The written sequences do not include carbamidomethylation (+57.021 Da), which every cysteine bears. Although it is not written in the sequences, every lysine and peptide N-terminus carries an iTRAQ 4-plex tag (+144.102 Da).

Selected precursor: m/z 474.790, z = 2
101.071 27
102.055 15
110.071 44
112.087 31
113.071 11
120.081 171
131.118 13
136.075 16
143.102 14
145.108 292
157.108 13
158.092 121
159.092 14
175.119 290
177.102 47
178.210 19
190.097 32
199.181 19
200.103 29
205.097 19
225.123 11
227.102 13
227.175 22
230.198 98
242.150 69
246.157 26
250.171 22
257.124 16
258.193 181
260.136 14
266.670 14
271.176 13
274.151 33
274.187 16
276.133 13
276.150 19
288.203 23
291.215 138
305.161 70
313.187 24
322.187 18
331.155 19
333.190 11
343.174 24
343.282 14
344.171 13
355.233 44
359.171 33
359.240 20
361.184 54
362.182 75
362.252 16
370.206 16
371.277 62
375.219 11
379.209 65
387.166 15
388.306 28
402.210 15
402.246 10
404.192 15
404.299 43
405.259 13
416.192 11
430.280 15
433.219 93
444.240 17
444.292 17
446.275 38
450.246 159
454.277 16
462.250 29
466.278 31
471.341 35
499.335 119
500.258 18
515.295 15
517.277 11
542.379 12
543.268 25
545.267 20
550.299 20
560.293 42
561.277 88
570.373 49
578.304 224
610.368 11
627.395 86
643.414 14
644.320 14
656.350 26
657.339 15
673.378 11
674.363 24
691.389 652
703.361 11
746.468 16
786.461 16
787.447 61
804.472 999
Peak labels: 175.119 is y1 +R | 322.187 is y2 +F | 379.209 is y3 +G | 450.246 is y4 +A | 578.304 is y5 +Q | 691.389 is y6 +L | 258.193 is b1 +L | 371.277 is b2 +L | 499.335 is b3 +Q | 570.373 is b4 +A | 627.395 is b5 +G | 157.108 is y1-H2O | 158.092 is y1-NH3 | 305.161 is y2-NH3 | 362.182 is y3-NH3 | 433.219 is y4-NH3 | 561.277 is y5-NH3 | 674.363 is y6-NH3 | 610.368 is b5-NH3 | 230.198 is a1 | 343.282 is a2 | 471.341 is a3 | 542.379 is a4 | 466.278 is precursor-NH3^2 | 177.102 is internal-GF-CO | 200.103 is internal-QA | 205.097 is internal-GF | 242.150 is internal-LQ | 257.124 is internal-QAG | 276.133 is internal-AGF | 313.187 is internal-LQA | 370.206 is internal-LQAG | 404.192 is internal-QAGF | 101.071 is Q immonium | 112.087 is R-NH3 immonium | 120.081 is F immonium | 145.108 is cleaved tag
Candidate peptides:
- LLQAGFR (confidence 0.99)
Mods: only the fixed ones
Explained intensity: 58%

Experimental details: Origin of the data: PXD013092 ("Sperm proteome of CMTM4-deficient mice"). Source species: Mus musculus. Sample conditions: material: sperm; itraq mix: Cmtm4 knockout and wild type. Enzyme used for proteolysis: trypsin. Acquisition instrument: Q Exactive.